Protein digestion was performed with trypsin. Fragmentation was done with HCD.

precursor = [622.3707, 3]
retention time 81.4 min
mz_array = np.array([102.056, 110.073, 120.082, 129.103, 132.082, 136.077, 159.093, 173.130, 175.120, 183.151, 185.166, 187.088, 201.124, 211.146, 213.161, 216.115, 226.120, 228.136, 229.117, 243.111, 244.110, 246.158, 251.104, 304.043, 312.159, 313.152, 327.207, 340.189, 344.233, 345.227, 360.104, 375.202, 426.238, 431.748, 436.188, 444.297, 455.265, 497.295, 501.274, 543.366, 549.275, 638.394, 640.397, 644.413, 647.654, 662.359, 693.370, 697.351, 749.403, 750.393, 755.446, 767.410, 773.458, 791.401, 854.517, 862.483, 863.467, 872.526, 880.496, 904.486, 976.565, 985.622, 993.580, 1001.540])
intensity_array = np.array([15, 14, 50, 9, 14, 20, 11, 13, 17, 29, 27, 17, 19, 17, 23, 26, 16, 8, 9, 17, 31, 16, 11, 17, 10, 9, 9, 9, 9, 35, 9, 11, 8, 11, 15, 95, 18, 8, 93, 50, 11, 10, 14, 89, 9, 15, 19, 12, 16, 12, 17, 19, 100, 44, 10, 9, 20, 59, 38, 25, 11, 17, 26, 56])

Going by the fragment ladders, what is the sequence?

Neutral mass 1864.090 Da (precursor m/z 622.3707, 3+).

The y-ion series, read from the C-terminus, with a start of 19.018 (water plus a proton):
y1 175.120: +156.102 = R
y2 246.158: +71.038 = A
y3 345.227: +99.069 = V
y4 444.297: +99.070 = V
y5 543.366: +99.069 = V
y6 644.413: +101.047 = T
y7 773.458: +129.045 = E
y8 872.526: +99.068 = V
Between the last y ion and the whole peptide (MH+): 992.57 = a gap, left open

b ions: N-terminus first, starting mass one proton (1.007):
b2 213.161: +212.154 = a mass that would fit L/I + V
b3 327.207: +114.046 = N
b4 455.265: +128.058 = Q
b(n) 767.410: +312.145 = a gap, left open
b(n) 880.496: +113.086 = L/I
b(n) 993.580: +113.084 = L/I

That gives <gap 212.154>NQ<gap 312.145>LLVETVVVAR; these steps do not settle the rest. Each L may be isoleucine.

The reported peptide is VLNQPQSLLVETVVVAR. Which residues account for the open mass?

212.154: VL, 212.152 by calculation
312.145: PQS, 312.143 by calculation
The peptide's calculated mass is 1864.078 Da.

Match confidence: firm, 99%
Ions assigned: y(1) +R (175.12), y(2) +A (246.16), y(3) +V (345.23), y(4) +V (444.30), y(5) +V (543.37), y(6) +T (644.41), y(7) +E (773.46), y(8) +V (872.53), b(2) +VL (213.16), b(3) +N (327.21), b(4) +Q (455.27), b(7) +PQS (767.41), b(8) +L (880.50), b(9) +L (993.58), y(7)-H2O (755.45), y(8)-H2O (854.52), b(7)-H2O (749.40), b(8)-H2O (862.48), b(8)-NH3 (863.47), a(2) (185.17), internal SL-CO (173.13), internal SL (201.12), internal QP (226.12), internal LN (228.14), internal NQ (243.11), internal PQS (313.15), internal PQSL (426.24), internal PQSLLV (638.39), immonium E (102.06)